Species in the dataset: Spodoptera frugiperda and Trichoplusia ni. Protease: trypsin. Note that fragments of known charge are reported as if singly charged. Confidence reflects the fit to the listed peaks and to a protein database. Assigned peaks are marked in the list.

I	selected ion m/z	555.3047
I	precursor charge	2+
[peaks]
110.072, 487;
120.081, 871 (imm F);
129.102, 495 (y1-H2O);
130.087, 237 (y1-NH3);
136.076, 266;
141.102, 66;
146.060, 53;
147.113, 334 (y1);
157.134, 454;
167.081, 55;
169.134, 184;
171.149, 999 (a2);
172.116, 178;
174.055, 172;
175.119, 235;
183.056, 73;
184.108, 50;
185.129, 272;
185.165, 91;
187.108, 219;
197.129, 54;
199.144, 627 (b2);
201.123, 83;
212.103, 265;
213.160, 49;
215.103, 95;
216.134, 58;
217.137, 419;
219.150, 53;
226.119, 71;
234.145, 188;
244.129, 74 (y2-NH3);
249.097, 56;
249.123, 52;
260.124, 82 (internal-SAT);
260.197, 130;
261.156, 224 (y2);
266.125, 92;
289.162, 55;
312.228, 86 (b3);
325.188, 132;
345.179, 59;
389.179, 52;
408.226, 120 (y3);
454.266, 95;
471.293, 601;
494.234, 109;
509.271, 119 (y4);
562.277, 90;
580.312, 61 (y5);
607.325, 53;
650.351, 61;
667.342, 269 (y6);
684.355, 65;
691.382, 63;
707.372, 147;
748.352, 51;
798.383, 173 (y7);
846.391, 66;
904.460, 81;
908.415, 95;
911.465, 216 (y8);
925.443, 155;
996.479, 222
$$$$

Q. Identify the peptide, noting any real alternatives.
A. VVLMSATFNK
Match probability: 99%

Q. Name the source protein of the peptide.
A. Probable ATP-dependent RNA helicase spindle-E (LOC118275626, A0A9R0DEC3, Spodoptera frugiperda), residues 278 to 287; the same sequence is also encoded elsewhere (other genes: 1).

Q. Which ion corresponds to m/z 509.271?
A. What appears at m/z 509.271 is y4, namely the last 4 residues (TFNK), charge 1+.

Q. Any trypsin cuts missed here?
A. It has none.

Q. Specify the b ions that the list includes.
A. b2 and b3.